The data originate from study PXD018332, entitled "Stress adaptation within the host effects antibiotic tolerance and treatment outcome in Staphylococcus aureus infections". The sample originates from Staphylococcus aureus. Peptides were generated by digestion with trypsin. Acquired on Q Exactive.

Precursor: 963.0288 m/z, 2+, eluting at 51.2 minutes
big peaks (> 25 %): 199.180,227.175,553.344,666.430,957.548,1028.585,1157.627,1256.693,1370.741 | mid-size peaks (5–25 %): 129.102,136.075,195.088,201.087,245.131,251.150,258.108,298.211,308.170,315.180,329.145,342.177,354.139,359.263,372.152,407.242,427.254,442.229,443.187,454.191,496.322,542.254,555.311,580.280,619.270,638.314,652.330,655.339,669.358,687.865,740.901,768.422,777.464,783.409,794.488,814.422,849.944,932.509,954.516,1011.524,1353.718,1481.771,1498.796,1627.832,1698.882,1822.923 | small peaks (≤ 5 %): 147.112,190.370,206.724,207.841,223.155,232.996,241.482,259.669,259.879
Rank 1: ILAEQNVEAYQIGHIVK
Match confidence: 0.99
Elemental formula: C87H141N23O26
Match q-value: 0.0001
Protein's organism: Staphylococcus aureus
Observed mass: 1924.043 Da
Residues the ladder does not order: I15-V16
Ion assignments:
- y1-H2O, 129.102
- imm Y, 136.075
- y1, 147.112
- int GH, 195.088
- a2, 199.180
- int AE, 201.087
- int HI-CO, 223.155
- b2, 227.175
- int HI, 251.150
- int EQ, 258.108
- b3, 298.211
- int IGH, 308.170
- int AEQ, 329.145
- int QNV, 342.177
- int EQN-H2O, 354.139
- y3, 359.263
- int EQN, 372.152
- int GHIV, 407.242
- b4, 427.254
- int LAEQ, 442.229
- int AEQN, 443.187
- y4, 496.322
- y5, 553.344
- b5, 555.311
- b6-NH3, 652.330
- y6, 666.430
- b6, 669.358
- y13-H2O^2+, 740.901
- b7, 768.422
- y7-NH3, 777.464
- y7, 794.488
- y14^2+, 814.422
- y15^2+, 849.944
- precursor-NH3^2+, 954.516
- y8, 957.548
- y9, 1028.585
- y10, 1157.627
- y11, 1256.693
- y12-NH3, 1353.718
- y12, 1370.741
- y13-NH3, 1481.771
- y13, 1498.796
- y14, 1627.832
- y15, 1698.882